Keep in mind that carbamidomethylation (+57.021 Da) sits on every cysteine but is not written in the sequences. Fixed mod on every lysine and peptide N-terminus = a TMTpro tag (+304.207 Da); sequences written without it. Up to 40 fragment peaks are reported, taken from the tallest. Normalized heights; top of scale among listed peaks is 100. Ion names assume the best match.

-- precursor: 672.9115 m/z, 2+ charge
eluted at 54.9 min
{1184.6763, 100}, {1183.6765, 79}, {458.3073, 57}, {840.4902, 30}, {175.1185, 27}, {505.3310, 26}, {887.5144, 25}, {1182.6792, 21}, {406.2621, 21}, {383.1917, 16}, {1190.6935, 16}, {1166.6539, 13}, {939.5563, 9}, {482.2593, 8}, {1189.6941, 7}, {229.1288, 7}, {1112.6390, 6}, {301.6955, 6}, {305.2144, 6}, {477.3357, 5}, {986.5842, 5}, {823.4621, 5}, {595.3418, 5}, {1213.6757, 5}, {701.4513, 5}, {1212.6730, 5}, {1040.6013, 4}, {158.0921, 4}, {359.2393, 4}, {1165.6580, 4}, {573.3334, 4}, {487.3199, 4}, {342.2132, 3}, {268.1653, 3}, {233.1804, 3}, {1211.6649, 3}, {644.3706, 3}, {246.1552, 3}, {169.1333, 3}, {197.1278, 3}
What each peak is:
* 175.1185 = y1 +R
* 246.1552 = y2 +A
* 359.2393 = y3 +L
* 458.3073 = y4 +V
* 573.3334 = y5 +D
* 644.3706 = y6 +A
* 840.4902 = y8 +PV
* 939.5563 = y9 +V
* 406.2621 = b1 +T
* 505.3310 = b2 +V
* 701.4513 = b4 +PV
* 887.5144 = b6 +AD
* 986.5842 = b7 +V
* 158.0921 = y1-NH3
* 229.1288 = y2-NH3
* 342.2132 = y3-NH3
* 823.4621 = y8-NH3
* 487.3199 = b2-H2O
* 477.3357 = a2
* 169.1333 = internal-VP-CO
* 197.1278 = internal-VP
* 268.1653 = internal-PVA
* 383.1917 = internal-PVAD
* 482.2593 = internal-PVADV
* 595.3418 = internal-PVADVL
* 305.2144 = intact tag
ID: TVPVADVLAR
Estimated confidence: very strong, 99%
Modifications: only the fixed ones
Formula: C54[13C]7H106N14[15N]2O17
Monoisotopic mass: 1343.8097 Da
Precursor mass error: -1.0 ppm
Intensity explained: 52%
Bonds covered: 8 of 9
Precursor neutral mass: 1343.808 Da

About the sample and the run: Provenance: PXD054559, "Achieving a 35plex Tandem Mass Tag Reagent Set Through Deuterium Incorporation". Sample organism: Homo sapiens. The sample: material: cells. Protease for the digest: trypsin. The peptide ions were fragmented by HCD.